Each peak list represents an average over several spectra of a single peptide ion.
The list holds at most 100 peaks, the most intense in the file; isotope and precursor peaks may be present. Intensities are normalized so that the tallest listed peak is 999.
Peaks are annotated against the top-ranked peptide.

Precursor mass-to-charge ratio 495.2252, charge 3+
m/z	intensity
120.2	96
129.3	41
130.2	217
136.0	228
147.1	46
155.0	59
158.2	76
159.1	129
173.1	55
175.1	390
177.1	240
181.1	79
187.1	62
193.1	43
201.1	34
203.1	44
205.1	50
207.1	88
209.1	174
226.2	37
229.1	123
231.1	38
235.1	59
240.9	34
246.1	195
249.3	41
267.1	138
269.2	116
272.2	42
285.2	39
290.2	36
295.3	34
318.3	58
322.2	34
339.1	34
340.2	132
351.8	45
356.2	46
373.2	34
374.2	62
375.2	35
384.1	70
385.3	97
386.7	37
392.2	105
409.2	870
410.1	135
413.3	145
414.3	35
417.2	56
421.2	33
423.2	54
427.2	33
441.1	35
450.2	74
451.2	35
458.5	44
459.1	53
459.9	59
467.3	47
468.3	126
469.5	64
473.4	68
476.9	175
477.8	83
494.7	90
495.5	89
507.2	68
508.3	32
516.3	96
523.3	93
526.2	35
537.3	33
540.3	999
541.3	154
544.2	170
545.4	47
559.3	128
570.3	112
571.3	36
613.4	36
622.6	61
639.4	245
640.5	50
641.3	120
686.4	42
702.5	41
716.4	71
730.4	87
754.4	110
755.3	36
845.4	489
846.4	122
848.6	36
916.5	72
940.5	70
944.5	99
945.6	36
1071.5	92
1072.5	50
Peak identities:
120.2: imm F
136.0: imm Y
159.1: imm W
175.1: y1+
177.1: a2+
187.1: b2-H2O+
205.1: b2+
207.1: b4++
229.1: y2-NH3+
246.1: y2+
392.2: y3-NH3+
409.2: y3+
410.1: y3+ isotope
413.3: b4+
414.3: b4+ isotope
423.2: b7++
523.3: y4-NH3+
526.2: b5-H2O+
540.3: y4+
541.3: y4+ isotope
544.2: b5+
545.4: b5+ isotope
639.4: y5+
730.4: b6+
754.4: y6+
755.3: y6+ isotope
845.4: b7+
846.4: b7+ isotope
940.5: y7+
944.5: b8+
945.6: b8+ isotope
1071.5: y8+
1072.5: y8+ isotope
Shortlist: {"GFAHMWDVMYAR": "99%"}
Formula: C68H94N18O16S2 | Monoisotopic mass: 1482.6537 Da | Explained intensity: 57%

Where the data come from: Sample species: Zea mays. Dissociation method: HCD. Fragment m/z values are accurate only to about 0.5.